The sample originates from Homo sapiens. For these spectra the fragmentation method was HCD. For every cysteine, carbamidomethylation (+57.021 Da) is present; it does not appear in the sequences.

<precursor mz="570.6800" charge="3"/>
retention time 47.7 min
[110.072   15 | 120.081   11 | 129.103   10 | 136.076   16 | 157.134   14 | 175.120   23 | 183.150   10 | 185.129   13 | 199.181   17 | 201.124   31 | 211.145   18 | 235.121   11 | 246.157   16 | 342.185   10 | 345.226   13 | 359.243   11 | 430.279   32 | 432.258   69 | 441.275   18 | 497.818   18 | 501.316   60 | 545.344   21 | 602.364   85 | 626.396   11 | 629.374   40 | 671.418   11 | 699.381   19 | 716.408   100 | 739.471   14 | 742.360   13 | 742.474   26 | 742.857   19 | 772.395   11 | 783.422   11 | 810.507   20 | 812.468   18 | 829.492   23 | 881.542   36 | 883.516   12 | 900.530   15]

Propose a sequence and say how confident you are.
KRPLMLAALNGLSVAR, 0.99

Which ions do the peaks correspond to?
716.41 y(7)+, 602.36 y(6)+, 432.26 y(4)+, 881.54 b(8)+, 201.12 internal LS, 829.49 y(8)+, 175.12 y(1)+, 545.34 y(5)+, 810.51 b(7)+, 699.38 y(7)-NH3+, 812.47 y(8)-NH3+, 211.15 internal PL, 441.28 b(8)++, 497.82 b(9)++, 246.16 y(2)+, 900.53 y(9)+, 157.13 internal LA-CO, 739.47 b(6)+, 345.23 y(3)+, 185.13 internal LA, 183.15 internal PL-CO, 342.19 internal PLM
Apparently also in the isolation window: EKMEYSAQLQAALAR/3 at m/z 570.30, with 359.24 y(3)+, 430.28 y(4)+, 501.32 y(5)+, 629.37 y(6)+